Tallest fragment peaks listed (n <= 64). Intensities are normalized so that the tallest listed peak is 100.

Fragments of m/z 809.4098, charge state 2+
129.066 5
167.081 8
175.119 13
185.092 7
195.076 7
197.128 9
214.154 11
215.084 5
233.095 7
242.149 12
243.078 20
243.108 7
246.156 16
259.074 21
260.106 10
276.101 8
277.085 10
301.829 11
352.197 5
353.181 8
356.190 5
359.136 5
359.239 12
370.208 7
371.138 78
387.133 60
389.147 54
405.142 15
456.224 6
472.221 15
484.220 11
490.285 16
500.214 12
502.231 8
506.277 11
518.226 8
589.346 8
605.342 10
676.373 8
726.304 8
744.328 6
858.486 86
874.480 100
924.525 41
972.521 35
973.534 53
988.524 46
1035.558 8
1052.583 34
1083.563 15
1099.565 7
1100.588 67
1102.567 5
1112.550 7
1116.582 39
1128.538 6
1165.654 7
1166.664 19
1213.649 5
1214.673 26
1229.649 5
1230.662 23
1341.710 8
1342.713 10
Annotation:
- 175.119: y1
- 246.156: y2
- 359.239: y3
- 506.277: y4
- 605.342: y5
- 676.373: y6
- 874.480: y8
- 988.524: y9
- 1116.582: y10
- 1229.649: y11
- 389.147: b3
- 502.231: b4
- 744.328: b6
- 1112.550: b10
- 924.525: y9-CH4SO
- 1052.583: y10-CH4SO
- 1099.565: y10-NH3
- 243.078: b2-H2O
- 371.138: b3-H2O
- 484.220: b4-H2O
- 233.095: a2
- 356.190: internal IQN
- 370.208: internal QIQ
Best candidate: EMQIQNPTAVM[+15.9949]IAR
P(correct): 65%
Other candidates: EM[+15.9949]QIQNPTAVMIAR 35%
These differ only in where the modification sits.
Protein match: T-complex protein 1 subunit zeta (SMACR_06051, A0A8S8ZLC5); Residues: 66-79; Taxon: Sordaria macrospora; Observed mass: 1616.805 Da

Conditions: The sample originates from Sordaria macrospora. Experimental condition: strain: R19027 (wild type); genotype: wild type; genome: PRJNA391581; material: mycelium; time: 7 days; medium: BMM liquid medium; method: trypsin digestion, pH 8. Proteins were subjected to digestion with trypsin.